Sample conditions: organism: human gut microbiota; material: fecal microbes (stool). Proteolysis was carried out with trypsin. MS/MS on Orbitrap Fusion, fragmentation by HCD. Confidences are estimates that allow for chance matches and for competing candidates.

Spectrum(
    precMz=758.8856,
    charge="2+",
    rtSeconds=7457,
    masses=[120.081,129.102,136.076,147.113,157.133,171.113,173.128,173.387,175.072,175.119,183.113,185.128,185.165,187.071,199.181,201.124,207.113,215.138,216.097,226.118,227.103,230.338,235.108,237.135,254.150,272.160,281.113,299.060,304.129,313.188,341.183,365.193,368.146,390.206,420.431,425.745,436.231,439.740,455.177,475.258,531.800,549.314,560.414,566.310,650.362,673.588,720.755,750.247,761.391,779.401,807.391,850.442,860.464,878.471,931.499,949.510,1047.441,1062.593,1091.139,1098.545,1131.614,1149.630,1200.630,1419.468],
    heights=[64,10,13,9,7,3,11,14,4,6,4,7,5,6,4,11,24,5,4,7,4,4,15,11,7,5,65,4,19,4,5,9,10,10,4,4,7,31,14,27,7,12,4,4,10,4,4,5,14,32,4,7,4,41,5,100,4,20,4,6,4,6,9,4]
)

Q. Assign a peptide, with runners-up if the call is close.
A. VHQALTEVAISSFD
Confidence in the match: confident, 99%

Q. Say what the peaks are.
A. {"120.081": "imm(F)", "157.133": "internal-AL-CO", "171.113": "internal-VA", "173.128": "internal-IS-CO", "175.072": "internal-SS", "183.113": "internal-IS-H2O", "185.128": "internal-AL", "201.124": "internal-IS", "207.113": "internal-SF-CO", "215.138": "internal-LT", "235.108": "internal-SF", "237.135": "b(2)", "254.150": "internal-AIS-H2O", "272.160": "internal-AIS", "281.113": "y(2)", "313.188": "internal-QAL", "365.193": "b(3)", "368.146": "y(3)", "390.206": "b(7)²⁺", "436.231": "b(4)", "439.740": "b(8)²⁺", "455.177": "y(4)", "475.258": "b(9)²⁺", "531.800": "b(10)²⁺", "549.314": "b(5)", "566.310": "b(11)-H2O²⁺", "650.362": "b(6)", "761.391": "b(7)-H2O", "779.401": "b(7)", "860.464": "b(8)-H2O", "878.471": "b(8)", "931.499": "b(9)-H2O", "949.510": "b(9)", "1062.593": "b(10)", "1131.614": "b(11)-H2O", "1149.630": "b(11)"}

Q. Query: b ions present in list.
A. b2, b3, b4, b5, b6, b7, b8, b9, b10 and b11.

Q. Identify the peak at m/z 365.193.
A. m/z 365.193 is b(3): the first 3 residues (VHQ), charge 1+.